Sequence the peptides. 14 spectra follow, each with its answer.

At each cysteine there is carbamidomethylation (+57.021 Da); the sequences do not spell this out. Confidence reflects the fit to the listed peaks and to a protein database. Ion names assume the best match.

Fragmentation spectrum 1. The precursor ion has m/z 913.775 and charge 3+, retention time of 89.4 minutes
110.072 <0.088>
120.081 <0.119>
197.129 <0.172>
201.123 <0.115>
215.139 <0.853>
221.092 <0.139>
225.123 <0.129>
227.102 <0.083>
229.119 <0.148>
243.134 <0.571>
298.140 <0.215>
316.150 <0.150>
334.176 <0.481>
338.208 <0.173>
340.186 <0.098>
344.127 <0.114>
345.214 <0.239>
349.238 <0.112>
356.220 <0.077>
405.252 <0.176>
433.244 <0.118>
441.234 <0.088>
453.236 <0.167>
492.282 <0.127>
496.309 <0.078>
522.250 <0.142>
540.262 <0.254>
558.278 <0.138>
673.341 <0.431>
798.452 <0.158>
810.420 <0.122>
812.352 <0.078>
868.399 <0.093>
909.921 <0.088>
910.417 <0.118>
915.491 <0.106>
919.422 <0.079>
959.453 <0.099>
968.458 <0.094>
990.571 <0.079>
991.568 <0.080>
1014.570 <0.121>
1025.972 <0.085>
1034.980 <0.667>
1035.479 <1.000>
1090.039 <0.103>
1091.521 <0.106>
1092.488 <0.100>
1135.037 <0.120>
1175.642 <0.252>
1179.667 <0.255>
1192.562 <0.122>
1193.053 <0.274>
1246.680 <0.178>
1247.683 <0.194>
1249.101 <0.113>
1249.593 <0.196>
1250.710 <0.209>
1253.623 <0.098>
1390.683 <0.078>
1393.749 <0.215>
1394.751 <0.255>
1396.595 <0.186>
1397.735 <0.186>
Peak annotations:
110.07 → Imm-H
215.14 → a2+
225.12 → b2-H2O+
243.13 → b2+
316.15 → y3-H2O+
338.21 → b3-H2O+
340.19 → int(PEL)
344.13 → int(PMD)
356.22 → b3+
441.23 → int(PELT)
453.24 → b4-H2O+
540.26 → b5-H2O+
558.28 → b5+
673.34 → y6+
1025.97 → y18-H2O++
1034.98 → y18++
1035.48 → y18++ isotope
1091.52 → y19++
1135.04 → y20++
1192.56 → y21++
1193.05 → y21++ isotope
1249.10 → y22++
1249.59 → y22++ isotope
1253.62 → y11+
1390.68 → y12+
Assignment: ELLDSLPMDAYTHGCILHPELTVD (prob. 0.90)
Source protein: Ganglioside-induced differentiation-associated protein 1 (GDAP1, Q8TB36)
Residues whose order the peaks leave open: E1-L2, P7-T12, G14-H18, P19-D24
Looks chimeric with: YGLVFAGGASGLQIFPTK (2+), giving b2+ 221.09, b3+ 334.18, y3+ 345.21, b4+ 433.24, y4+ 492.28, y9+ 990.57, y12+ 1175.64, y13+ 1246.68, y14+ 1393.75

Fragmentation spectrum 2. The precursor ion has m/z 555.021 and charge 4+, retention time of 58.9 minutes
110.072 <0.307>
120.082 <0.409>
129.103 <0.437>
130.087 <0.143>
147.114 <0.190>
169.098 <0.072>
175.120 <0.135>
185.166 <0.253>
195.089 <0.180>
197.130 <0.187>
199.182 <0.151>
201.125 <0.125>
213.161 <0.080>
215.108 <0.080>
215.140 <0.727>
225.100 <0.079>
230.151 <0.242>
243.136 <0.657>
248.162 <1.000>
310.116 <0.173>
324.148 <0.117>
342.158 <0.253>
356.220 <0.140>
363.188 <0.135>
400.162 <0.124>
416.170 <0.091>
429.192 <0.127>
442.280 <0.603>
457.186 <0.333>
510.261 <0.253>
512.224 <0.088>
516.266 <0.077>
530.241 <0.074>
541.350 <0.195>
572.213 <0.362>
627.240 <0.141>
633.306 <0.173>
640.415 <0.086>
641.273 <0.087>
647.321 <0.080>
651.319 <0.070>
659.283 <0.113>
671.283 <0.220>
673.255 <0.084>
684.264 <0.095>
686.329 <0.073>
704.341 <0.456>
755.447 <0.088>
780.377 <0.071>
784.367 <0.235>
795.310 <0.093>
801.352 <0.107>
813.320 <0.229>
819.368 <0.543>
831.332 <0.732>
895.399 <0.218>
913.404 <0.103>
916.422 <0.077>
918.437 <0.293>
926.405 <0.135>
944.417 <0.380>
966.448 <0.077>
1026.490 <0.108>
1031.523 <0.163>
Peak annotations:
110.07 → Imm-H
120.08 → Imm-F
129.10 → y1-H2O+
130.09 → y1-NH3+
147.11 → y1+
185.17 → int(LV-CO)
195.09 → int(GH)
213.16 → int(LV)
215.14 → int(LE-CO)
225.10 → int(HS)
230.15 → y2-H2O+
243.14 → int(LE)
248.16 → y2+
310.12 → int(DGH)
324.15 → b3-H2O+
342.16 → b3+
356.22 → int(ILE)
363.19 → y3+
400.16 → int(HFD)
416.17 → b8++
429.19 → b4+
457.19 → int(DGHF)
510.26 → y4+
512.22 → b5-H2O+
516.27 → y9++
530.24 → b5+
641.27 → b6-H2O+
647.32 → y5+
659.28 → b6+
686.33 → y6-H2O+
704.34 → y6+
801.35 → y7-H2O+
813.32 → b8-H2O+
819.37 → y7+
831.33 → b8+
916.42 → a9+
918.44 → y8+
926.41 → b9-H2O+
944.42 → b9+
1026.49 → y19-H2O++
1031.52 → y9+
Assignment: FGHSTEGDILELVDGHFDTK (prob. 0.99)
Source protein: Enolase-phosphatase E1 (ENOPH1, Q9UHY7)
Residues whose order the peaks leave open: F1-H3, G7-D8, L10-E11

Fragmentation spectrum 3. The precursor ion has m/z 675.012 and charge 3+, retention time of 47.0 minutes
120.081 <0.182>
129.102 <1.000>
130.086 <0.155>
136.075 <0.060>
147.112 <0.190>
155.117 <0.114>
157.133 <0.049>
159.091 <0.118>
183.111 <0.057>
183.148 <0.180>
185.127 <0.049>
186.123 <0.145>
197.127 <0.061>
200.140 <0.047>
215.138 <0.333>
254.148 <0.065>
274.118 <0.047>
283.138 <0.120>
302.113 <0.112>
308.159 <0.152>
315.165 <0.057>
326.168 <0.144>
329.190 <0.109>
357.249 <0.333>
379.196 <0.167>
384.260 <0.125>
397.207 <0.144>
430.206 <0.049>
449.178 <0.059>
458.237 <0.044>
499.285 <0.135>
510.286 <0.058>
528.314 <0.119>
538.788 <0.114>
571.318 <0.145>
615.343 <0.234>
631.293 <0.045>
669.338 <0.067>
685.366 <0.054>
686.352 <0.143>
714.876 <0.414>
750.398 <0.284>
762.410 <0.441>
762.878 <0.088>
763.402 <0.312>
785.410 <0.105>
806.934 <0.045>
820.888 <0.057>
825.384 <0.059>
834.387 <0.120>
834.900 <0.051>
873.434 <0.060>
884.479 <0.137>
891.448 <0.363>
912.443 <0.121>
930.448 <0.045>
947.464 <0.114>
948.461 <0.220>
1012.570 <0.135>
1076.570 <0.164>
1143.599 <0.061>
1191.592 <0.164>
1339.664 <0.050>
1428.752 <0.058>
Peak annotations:
120.08 → Imm-F
129.10 → y1-H2O+
130.09 → y1-NH3+
147.11 → y1+
159.09 → Imm-W
183.11 → b2-NH3+
200.14 → b2+
254.15 → b3-NH3+
315.17 → int(GKE)
357.25 → y3+
384.26 → b4+
449.18 → int(DWF)
499.29 → b5+
510.29 → y9++
528.31 → y5+
538.79 → y10++
615.34 → y6+
669.34 → precursor-NH3+++
685.37 → b6+
762.41 → y7+
762.88 → y13++
825.38 → b15-NH3++
873.43 → y8-H2O+
891.45 → y8+
912.44 → y16++
930.45 → b8-NH3+
947.46 → b8+
1076.57 → y10+
1191.59 → y11+
Assignment: KAAIDWFDGKEFSGNPIK (prob. 0.99)
Source protein: RNA-binding protein FUS (FUS, P35637)
Residues whose order the peaks leave open: K1-A2, A3-I4, G14-N15, P16-I17

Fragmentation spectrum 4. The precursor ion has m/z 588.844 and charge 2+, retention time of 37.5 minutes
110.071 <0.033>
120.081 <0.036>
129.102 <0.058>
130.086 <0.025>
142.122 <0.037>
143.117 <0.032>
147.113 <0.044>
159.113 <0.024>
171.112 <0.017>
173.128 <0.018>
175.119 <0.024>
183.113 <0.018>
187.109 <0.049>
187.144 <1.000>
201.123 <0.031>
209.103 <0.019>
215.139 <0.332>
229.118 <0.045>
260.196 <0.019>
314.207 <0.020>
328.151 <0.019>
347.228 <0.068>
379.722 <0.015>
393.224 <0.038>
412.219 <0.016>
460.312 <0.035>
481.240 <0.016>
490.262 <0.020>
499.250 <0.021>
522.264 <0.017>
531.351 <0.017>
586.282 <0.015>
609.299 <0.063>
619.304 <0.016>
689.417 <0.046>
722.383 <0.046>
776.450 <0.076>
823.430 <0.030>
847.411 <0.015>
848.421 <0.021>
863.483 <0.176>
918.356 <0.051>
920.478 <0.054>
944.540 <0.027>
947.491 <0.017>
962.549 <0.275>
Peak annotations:
129.10 → y1-H2O+
130.09 → y1-NH3+
147.11 → y1+
159.11 → int(VS-CO)
173.13 → int(LS-CO)
183.11 → int(LS-H2O)
187.11 → int(VS)
187.14 → a2+
201.12 → int(LS)
215.14 → b2+
260.20 → y2+
314.21 → b3+
347.23 → y3+
379.72 → y8-H2O++
460.31 → y4+
531.35 → y5+
689.42 → y7+
776.45 → y8+
863.48 → y9+
944.54 → y10-H2O+
962.55 → y10+
Assignment: TIVSSTGALSLK (prob. 0.99)
Source protein: Dihydrolipoyl dehydrogenase, mitochondrial (DLD, P09622)
Residues whose order the peaks leave open: T1-I2, T6-G7

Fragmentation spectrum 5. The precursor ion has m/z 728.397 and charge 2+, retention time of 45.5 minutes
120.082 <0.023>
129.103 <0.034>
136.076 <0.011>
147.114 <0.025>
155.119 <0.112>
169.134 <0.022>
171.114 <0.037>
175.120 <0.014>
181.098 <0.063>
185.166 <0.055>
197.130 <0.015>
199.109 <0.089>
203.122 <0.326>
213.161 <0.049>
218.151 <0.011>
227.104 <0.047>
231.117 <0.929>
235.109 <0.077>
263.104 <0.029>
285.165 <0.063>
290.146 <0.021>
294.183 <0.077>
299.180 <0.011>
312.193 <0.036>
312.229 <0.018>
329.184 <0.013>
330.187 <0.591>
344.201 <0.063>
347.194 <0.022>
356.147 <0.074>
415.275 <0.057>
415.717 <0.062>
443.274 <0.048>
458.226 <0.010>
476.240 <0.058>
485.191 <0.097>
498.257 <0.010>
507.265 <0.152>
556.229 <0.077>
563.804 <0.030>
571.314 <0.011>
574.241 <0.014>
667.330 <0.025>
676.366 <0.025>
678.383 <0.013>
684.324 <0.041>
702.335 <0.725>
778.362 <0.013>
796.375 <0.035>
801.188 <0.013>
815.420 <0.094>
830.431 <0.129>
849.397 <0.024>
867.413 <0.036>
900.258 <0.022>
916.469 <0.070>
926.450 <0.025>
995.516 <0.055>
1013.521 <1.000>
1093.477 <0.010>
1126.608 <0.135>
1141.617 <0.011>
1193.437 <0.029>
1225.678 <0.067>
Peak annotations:
129.10 → y1-H2O+
147.11 → y1+
171.11 → int(PT-CO)
181.10 → int(PT-H2O)
185.17 → int(VL-CO)
199.11 → int(PT)
203.12 → a2+
213.16 → int(VL)
218.15 → y2+
227.10 → int(PE)
231.12 → b2+
294.18 → int(LPT-H2O)
312.19 → int(LPT)
329.18 → y3-H2O+
330.19 → b3+
344.20 → int(MVL)
347.19 → y3+
356.15 → int(PEE)
415.28 → a4+
443.27 → b4+
458.23 → y4-H2O+
476.24 → y4+
485.19 → int(PEEE)
498.26 → y9-H2O++
507.27 → y9++
556.23 → int(PEEEA)
563.80 → y10++
667.33 → int(PTIPEE)
684.32 → y6-H2O+
702.34 → y6+
815.42 → y7+
916.47 → y8+
995.52 → y9-H2O+
1013.52 → y9+
1126.61 → y10+
1225.68 → y11+
Assignment: VMVLPTIPEEEAK (prob. 0.99)
Source protein: Peroxiredoxin-6 (PRDX6, P30041)
Residues whose order the peaks leave open: V1-M2, P8-E9

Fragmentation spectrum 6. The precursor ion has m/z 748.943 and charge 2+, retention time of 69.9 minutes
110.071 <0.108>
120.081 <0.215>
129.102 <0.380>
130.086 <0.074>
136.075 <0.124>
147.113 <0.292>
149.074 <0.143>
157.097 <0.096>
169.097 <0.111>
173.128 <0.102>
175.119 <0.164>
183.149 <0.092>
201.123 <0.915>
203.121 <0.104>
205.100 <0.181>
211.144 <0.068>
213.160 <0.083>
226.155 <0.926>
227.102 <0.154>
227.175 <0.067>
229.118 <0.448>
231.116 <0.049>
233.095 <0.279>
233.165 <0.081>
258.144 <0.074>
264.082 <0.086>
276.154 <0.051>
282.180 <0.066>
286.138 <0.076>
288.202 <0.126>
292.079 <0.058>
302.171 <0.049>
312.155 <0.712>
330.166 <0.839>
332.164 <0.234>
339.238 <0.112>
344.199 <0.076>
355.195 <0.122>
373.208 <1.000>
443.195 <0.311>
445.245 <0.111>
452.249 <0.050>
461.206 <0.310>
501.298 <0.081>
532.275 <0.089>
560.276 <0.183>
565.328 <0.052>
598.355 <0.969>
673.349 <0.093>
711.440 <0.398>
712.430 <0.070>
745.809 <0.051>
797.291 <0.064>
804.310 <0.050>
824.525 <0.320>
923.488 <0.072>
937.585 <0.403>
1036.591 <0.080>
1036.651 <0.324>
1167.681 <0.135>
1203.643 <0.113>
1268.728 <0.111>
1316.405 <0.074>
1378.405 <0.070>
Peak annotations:
129.10 → y1-H2O+
130.09 → y1-NH3+
147.11 → y1+
183.15 → int(LP-CO)
201.12 → a2+
203.12 → int(MV-CO)
205.10 → int(TM-CO)
211.14 → int(LP)
213.16 → int(VL)
226.16 → int(PK)
227.10 → int(PE)
227.18 → int(LI)
229.12 → b2+
231.12 → int(MV)
233.10 → int(TM)
258.14 → y2-H2O+
276.15 → y2+
302.17 → a3+
312.16 → b3-H2O+
330.17 → b3+
332.16 → int(TMV)
339.24 → int(LPK)
344.20 → int(MVL)
355.20 → y3-H2O+
373.21 → y3+
443.20 → b4-H2O+
445.25 → int(ITMV)
452.25 → int(PKPE)
461.21 → b4+
501.30 → y4+
560.28 → b5+
598.36 → y5+
711.44 → y6+
824.53 → y7+
Assignment: DITMVLILPKPEK (prob. 0.99)
Source protein: Antithrombin-III (SERPINC1, P01008)
Residues whose order the peaks leave open: D1-I2

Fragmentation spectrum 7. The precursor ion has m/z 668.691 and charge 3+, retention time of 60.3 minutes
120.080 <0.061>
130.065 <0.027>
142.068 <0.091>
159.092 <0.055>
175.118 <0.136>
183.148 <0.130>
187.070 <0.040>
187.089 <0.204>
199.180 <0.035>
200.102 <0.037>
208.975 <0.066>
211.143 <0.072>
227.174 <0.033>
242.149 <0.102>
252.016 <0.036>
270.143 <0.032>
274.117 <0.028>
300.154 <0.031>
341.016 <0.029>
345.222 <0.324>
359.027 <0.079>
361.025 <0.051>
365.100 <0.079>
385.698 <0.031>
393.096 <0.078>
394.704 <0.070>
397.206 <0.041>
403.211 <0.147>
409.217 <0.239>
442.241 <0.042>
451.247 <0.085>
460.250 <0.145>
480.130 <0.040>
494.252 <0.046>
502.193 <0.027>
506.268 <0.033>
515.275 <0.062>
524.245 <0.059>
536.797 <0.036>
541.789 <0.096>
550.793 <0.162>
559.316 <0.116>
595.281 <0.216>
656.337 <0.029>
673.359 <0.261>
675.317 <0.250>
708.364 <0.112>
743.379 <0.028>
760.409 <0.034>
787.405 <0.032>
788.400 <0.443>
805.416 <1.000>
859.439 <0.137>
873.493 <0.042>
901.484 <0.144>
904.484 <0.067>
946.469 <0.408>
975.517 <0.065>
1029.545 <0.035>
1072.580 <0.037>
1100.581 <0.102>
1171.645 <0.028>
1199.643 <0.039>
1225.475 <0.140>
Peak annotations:
120.08 → Imm-F
175.12 → y1+
183.15 → int(PL-CO)
187.07 → int(GE)
199.18 → int(LL-CO)
200.10 → int(QA)
211.14 → int(PL)
227.17 → int(LL)
242.15 → int(LQ)
300.15 → int(GEL)
385.70 → b7-H2O++
394.70 → b7++
397.21 → int(PLAD)
403.21 → y7++
409.22 → y3+
442.24 → b8-H2O++
451.25 → b8++
506.27 → b9-H2O++
515.28 → b9++
524.25 → y4+
541.79 → b10-H2O++
550.79 → b10++
595.28 → y5+
675.32 → b6+
708.36 → y6+
760.41 → a7+
787.41 → y7-H2O+
788.40 → b7+
805.42 → y7+
873.49 → a8+
901.48 → b8+
904.48 → y8+
975.52 → y9+
1029.55 → b9+
1072.58 → a10+
1100.58 → b10+
1171.65 → a11+
1199.64 → b11+
Assignment: RQGFGELLQAVPLADSFR (prob. 0.99)
Source protein: DNA repair nuclease/redox regulator APEX1 (APEX1, P27695)
Residues whose order the peaks leave open: R1-E6, S16-F17

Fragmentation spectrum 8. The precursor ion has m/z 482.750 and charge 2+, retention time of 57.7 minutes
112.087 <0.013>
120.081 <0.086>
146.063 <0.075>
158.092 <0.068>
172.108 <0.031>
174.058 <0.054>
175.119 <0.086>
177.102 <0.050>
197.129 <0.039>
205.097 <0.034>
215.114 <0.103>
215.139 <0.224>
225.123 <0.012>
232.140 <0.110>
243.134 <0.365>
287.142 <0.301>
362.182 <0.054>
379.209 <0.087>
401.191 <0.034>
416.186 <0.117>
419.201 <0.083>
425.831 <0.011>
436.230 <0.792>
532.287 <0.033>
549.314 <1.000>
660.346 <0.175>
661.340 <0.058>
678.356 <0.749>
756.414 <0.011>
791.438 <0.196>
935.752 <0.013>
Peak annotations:
112.09 → Imm-R-NH3
120.08 → Imm-F
146.06 → a1+
158.09 → y1-NH3+
174.06 → b1+
175.12 → y1+
177.10 → int(GF-CO)
205.10 → int(GF)
215.11 → y2-NH3+
215.14 → int(IE-CO)
225.12 → int(IE-H2O)
232.14 → y2+
243.13 → int(IE)
287.14 → b2+
362.18 → y3-NH3+
379.21 → y3+
416.19 → b3+
419.20 → y4-NH3+
436.23 → y4+
532.29 → y5-NH3+
549.31 → y5+
660.35 → y6-H2O+
678.36 → y6+
791.44 → y7+
Assignment: (ac)-MIELGFGR (prob. 0.99)
Source protein: Metallophosphoesterase 1 (MPPE1, Q53F39)
Residues whose order the peaks leave open: none

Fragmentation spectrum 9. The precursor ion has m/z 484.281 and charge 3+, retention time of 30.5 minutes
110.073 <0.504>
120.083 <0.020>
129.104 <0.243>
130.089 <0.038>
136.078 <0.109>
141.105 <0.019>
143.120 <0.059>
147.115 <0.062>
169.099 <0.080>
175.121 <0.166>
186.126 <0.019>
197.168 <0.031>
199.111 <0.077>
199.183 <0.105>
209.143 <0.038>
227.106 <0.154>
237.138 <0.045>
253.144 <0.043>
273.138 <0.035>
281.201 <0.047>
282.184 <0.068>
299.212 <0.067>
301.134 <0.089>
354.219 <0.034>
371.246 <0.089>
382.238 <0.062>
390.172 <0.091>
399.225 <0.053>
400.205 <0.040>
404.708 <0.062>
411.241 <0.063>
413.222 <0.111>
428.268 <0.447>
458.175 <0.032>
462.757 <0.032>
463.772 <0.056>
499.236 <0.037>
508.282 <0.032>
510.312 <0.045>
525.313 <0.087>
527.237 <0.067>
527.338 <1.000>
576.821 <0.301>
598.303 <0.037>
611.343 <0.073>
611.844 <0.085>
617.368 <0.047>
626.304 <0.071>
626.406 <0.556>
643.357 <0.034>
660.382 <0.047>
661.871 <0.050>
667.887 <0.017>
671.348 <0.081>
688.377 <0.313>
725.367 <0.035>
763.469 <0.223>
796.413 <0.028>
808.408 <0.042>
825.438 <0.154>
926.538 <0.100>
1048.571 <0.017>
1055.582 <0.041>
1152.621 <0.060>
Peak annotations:
110.07 → Imm-H
136.08 → Imm-Y
141.11 → b3-H2O++
169.10 → b2-NH3+
175.12 → y1+
186.13 → b2+
199.11 → int(PE-CO)
209.14 → int(HV-CO)
227.11 → int(PE)
237.14 → int(HV)
273.14 → int(YH-CO)
281.20 → b3-H2O+
282.18 → b3-NH3+
299.21 → b3+
301.13 → int(YH)
354.22 → y3-NH3+
371.25 → y3+
382.24 → y7++
390.17 → int(PEY)
400.21 → int(YHV)
404.71 → b7-NH3++
411.24 → y4-NH3+
413.22 → b7++
428.27 → y4+
462.76 → b8++
463.77 → y8++
508.28 → b5-NH3+
510.31 → y5-NH3+
525.31 → b5+
527.24 → int(PEYH)
527.34 → y5+
576.82 → y10++
626.30 → int(PEYHV)
626.41 → y6+
660.38 → a6+
661.87 → y12++
671.35 → b6-NH3+
688.38 → b6+
725.37 → int(PEYHVV)
763.47 → y7+
808.41 → b7-NH3+
825.44 → b7+
926.54 → y8+
1055.58 → y9+
Assignment: KGLPEYHVVGPVR (prob. 0.99)
Source protein: A disintegrin and metalloproteinase with thrombospondin motifs 12 (ADAMTS12, P58397)
Residues whose order the peaks leave open: P11-V12

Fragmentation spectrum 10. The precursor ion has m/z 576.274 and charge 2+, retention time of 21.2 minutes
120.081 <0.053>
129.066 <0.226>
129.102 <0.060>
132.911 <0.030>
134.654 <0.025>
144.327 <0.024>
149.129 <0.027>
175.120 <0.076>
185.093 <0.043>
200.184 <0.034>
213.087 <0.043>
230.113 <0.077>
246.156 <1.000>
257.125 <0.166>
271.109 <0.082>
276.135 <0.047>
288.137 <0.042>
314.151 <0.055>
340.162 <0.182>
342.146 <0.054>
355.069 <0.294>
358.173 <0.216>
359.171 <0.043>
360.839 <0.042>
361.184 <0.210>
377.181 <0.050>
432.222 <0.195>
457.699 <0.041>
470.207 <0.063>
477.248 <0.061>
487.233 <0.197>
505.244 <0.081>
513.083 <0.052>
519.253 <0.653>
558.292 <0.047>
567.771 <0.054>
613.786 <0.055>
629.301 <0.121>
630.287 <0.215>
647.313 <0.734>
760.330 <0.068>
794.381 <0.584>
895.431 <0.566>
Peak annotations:
120.08 → Imm-F
129.07 → b2+
175.12 → y1+
230.11 → int(QT)
246.16 → y2+
257.13 → b3+
276.14 → int(FQ)
340.16 → b4-H2O+
358.17 → b4+
359.17 → int(QTF-H2O)
361.18 → y3+
377.18 → int(QTF)
432.22 → y4+
477.25 → a5+
487.23 → b5-H2O+
505.24 → b5+
519.25 → y5+
629.30 → y6-H2O+
630.29 → y6-NH3+
647.31 → y6+
794.38 → y7+
895.43 → y8+
Assignment: GAQTFQSADAR (prob. 0.99)
Source protein: Sodium- and chloride-dependent glycine transporter 2 (SLC6A5, Q9Y345)
Residues whose order the peaks leave open: G1-A2

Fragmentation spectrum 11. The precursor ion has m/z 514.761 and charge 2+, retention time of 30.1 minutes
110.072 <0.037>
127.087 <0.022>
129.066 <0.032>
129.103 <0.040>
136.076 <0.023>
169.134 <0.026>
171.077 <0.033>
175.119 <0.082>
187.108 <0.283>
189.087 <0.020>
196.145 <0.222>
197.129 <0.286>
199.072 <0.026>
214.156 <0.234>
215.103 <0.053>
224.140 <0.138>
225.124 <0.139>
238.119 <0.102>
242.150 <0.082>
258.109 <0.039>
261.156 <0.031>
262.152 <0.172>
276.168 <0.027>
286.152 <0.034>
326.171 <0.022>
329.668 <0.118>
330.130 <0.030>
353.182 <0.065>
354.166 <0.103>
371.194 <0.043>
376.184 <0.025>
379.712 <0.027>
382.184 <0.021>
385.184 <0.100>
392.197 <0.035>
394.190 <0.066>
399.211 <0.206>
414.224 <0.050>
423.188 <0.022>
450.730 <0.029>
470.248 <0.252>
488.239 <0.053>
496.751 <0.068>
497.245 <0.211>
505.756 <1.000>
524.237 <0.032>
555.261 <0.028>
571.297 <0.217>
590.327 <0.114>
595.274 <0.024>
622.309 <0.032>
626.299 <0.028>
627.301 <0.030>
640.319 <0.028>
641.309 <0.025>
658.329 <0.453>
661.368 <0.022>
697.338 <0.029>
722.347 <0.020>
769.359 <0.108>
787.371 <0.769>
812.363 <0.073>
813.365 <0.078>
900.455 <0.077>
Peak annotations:
110.07 → Imm-H
171.08 → int(ST-H2O)
175.12 → y1+
189.09 → int(ST)
214.16 → a2+
224.14 → b2-H2O+
225.12 → b2-NH3+
242.15 → b2+
262.15 → y2+
286.15 → y5++
329.67 → y6++
353.18 → b3-H2O+
354.17 → b3-NH3+
371.19 → b3+
382.18 → y3-NH3+
385.18 → y7-H2O++
394.19 → y7++
399.21 → y3+
450.73 → y8++
470.25 → y4+
505.76 → precursor-H2O++
571.30 → y5+
640.32 → y6-H2O+
641.31 → y6-NH3+
658.33 → y6+
769.36 → y7-H2O+
787.37 → y7+
900.46 → y8+
Assignment: QLESTAHSR (prob. 0.99)
Source protein: C-Jun-amino-terminal kinase-interacting protein 4 (SPAG9, O60271)
Residues whose order the peaks leave open: none

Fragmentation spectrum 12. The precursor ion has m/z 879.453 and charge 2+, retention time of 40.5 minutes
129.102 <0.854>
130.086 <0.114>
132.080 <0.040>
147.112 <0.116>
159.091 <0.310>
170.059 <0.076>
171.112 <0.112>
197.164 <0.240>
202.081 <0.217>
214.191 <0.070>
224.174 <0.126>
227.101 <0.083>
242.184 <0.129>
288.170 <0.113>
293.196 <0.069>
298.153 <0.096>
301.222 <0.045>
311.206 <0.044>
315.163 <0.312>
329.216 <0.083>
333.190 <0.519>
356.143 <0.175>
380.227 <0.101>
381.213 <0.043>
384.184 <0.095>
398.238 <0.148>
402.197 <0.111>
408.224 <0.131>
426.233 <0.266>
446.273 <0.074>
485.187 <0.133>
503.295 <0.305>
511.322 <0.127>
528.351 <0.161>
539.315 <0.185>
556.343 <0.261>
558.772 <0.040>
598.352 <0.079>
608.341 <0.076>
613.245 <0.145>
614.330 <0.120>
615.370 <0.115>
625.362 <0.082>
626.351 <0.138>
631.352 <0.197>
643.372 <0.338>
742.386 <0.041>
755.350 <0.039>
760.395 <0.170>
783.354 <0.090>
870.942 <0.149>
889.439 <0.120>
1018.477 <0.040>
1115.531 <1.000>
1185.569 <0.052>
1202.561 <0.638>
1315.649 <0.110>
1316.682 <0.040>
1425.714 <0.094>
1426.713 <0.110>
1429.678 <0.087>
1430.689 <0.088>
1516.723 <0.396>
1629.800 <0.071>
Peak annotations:
129.10 → y1-H2O+
130.09 → y1-NH3+
147.11 → y1+
159.09 → Imm-W
171.11 → int(GL)
202.08 → int(SN)
214.19 → a2+
224.17 → b2-H2O+
227.10 → int(PE)
242.18 → b2+
301.22 → a3+
311.21 → b3-H2O+
315.16 → int(ISN)
329.22 → b3+
333.19 → y2+
356.14 → int(PEE)
402.20 → int(SNLS)
426.23 → b4-NH3+
446.27 → y3+
485.19 → int(PEEE)
503.30 → y4+
528.35 → a5+
539.32 → b5-NH3+
556.34 → b5+
613.25 → int(PEEEQ)
614.33 → y5-NH3+
625.36 → b6-H2O+
626.35 → b6-NH3+
631.35 → y5+
643.37 → b6+
742.39 → y6-H2O+
760.40 → y6+
870.94 → precursor-NH3++
889.44 → y7+
1018.48 → y8+
1115.53 → y9+
1202.56 → y10+
1315.65 → y11+
1425.71 → b13+
1426.71 → b13+ isotope
1429.68 → y12+
1430.69 → y12+ isotope
1516.72 → y13+
1629.80 → y14+
Assignment: KISNLSPEEEQGLWK (prob. 0.99)
Source protein: Protein FAM76B (FAM76B, Q5HYJ3)
Residues whose order the peaks leave open: none

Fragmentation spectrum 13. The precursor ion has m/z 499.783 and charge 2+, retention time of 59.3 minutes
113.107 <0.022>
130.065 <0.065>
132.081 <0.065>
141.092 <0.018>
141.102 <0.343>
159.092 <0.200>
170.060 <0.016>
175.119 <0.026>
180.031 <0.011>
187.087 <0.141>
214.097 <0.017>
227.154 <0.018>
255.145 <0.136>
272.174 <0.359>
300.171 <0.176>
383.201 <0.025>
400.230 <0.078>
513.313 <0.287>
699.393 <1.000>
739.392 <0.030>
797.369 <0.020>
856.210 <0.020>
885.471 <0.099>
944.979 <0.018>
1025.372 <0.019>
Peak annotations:
159.09 → Imm-W
175.12 → y1+
255.15 → y2-NH3+
272.17 → y2+
300.17 → b2+
383.20 → y3-NH3+
400.23 → y3+
513.31 → y4+
699.39 → y5+
885.47 → y6+
Assignment: LWWLQPR (prob. 0.99)
Source protein: Metallophosphoesterase 1 (MPPE1, Q53F39)
Residues whose order the peaks leave open: none

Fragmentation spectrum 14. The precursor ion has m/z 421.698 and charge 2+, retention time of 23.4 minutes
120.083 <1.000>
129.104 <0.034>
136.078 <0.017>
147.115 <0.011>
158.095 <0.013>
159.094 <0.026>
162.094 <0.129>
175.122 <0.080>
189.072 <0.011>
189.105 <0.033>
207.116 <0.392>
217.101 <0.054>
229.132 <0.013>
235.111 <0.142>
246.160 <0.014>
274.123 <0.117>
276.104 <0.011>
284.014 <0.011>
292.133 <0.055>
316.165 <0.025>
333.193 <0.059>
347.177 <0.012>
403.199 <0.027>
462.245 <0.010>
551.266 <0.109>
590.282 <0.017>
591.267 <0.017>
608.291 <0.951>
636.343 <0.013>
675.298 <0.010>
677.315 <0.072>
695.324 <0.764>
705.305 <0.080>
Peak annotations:
120.08 → Imm-F
158.10 → y1-NH3+
175.12 → y1+
189.07 → int(GM)
207.12 → a2+
217.10 → b2-H2O+
229.13 → y2-NH3+
235.11 → b2+
246.16 → y2+
274.12 → b3-H2O+
276.10 → int(SGM)
292.13 → b3+
316.17 → y3-NH3+
333.19 → y3+
403.20 → y4-NH3+
551.27 → y5+
590.28 → y6-H2O+
591.27 → y6-NH3+
608.29 → y6+
677.32 → y7-H2O+
695.32 → y7+
Assignment: FSGMSSAR (prob. 0.99)
Source protein: Serpin B10 (SERPINB10, P48595)
Residues whose order the peaks leave open: M4-S5

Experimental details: The biological source of the sample is Homo sapiens. Acquired with HCD fragmentation.